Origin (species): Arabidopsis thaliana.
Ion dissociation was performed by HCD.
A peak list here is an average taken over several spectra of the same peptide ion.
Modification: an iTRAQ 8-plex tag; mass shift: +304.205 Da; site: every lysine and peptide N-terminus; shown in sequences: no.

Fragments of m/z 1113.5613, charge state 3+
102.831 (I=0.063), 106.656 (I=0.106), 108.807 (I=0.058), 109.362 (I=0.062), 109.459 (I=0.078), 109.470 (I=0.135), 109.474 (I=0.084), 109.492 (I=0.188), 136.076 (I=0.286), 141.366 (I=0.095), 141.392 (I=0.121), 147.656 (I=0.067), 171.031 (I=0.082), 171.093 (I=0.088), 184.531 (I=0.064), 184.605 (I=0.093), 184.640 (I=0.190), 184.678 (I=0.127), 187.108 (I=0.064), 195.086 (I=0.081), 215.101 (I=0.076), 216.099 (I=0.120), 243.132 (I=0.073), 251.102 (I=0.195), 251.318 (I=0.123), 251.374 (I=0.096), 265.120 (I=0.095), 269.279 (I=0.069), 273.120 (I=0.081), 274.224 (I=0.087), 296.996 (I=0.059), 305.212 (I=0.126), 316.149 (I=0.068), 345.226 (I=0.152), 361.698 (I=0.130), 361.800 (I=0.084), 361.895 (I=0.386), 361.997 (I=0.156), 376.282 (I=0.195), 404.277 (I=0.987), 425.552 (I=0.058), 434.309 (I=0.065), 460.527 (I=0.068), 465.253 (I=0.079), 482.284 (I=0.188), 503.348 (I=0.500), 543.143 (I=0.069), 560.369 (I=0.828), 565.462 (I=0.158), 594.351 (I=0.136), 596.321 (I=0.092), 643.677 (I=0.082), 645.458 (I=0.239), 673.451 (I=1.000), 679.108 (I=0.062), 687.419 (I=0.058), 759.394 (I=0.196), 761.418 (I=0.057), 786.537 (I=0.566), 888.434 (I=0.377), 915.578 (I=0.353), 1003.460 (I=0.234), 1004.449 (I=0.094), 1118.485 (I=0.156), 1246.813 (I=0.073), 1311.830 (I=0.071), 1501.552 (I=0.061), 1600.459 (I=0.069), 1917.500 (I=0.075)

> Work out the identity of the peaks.
mz,ion
345.226,y3
482.284,y4
596.321,y5
759.394,y6
888.434,y7
1003.460,y8
1118.485,y9
404.277,b1
503.348,b2
560.369,b3
673.451,b4
786.537,b5
915.578,b6
465.253,y4-NH3
376.282,a1
645.458,a4
187.108,int. VD-CO
195.086,int. HG
215.101,int. VD
216.099,int. SQ
243.132,int. LE
273.120,int. SQG
316.149,int. TVD
136.076,immonium Y
305.212,whole tag
1004.449,y8 iso1

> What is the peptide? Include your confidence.
VVGILESQGVDYETVDVLDDEYNHGLR
How sure: 99%

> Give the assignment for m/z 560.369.
The peak at m/z 560.369 comes from b3, that is, the first 3 residues (VVG), charge 1+.

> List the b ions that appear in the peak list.
b1, b2, b3, b4, b5 and b6.